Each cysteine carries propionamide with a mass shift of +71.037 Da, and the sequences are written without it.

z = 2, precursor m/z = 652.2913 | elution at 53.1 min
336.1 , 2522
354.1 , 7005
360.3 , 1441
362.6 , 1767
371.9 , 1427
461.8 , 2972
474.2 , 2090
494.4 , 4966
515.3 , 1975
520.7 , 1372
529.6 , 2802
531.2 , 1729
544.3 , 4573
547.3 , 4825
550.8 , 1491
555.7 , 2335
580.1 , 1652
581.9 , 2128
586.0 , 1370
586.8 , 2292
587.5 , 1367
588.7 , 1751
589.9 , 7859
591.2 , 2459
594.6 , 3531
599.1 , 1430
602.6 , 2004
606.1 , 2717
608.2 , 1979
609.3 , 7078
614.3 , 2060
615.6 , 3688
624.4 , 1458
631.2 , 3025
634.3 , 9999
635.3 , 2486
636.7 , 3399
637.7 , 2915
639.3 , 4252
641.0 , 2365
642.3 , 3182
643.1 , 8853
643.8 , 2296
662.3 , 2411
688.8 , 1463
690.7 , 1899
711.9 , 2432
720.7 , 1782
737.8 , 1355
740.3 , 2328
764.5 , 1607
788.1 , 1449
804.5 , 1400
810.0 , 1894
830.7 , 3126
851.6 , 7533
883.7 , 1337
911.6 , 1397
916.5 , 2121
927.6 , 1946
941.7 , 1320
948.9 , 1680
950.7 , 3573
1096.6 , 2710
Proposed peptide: SEHVIEDMMGR
Reliability: 99%
Theoretical neutral mass: 1302.5697 Da
Mass error: -1.2 ppm
Intensity explained: 25%
Taxon: Eubacterium maltosivorans
Order not shown by the fragments: S1-E2, I5-E6, M9-R11
Explained peaks: 354.1 is b(3), 494.4 is y(4), 544.3 is y(9)(2+), 609.3 is y(5), 643.1 is p-H2O(2+), 851.6 is y(7), 941.7 is b(8), 950.7 is y(8)

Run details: Sample organism: Eubacterium maltosivorans. Eubacterium maltosivorans, a human intestinal acetogen, was grown on lactate plus acetate, on H2/CO2, or on glucose to find proteins involved in lactate use and in the Wood-Ljungdahl pathway. Cell proteomes from each growth condition (three biological replicates each) were compared. Sample conditions: material: cells; time: late exponential phase. Enzyme used for proteolysis: trypsin. The measurements used LTQ Orbitrap as the mass spectrometer and CID for fragmentation. Fragment masses are of low resolution, good to about 0.5 m/z.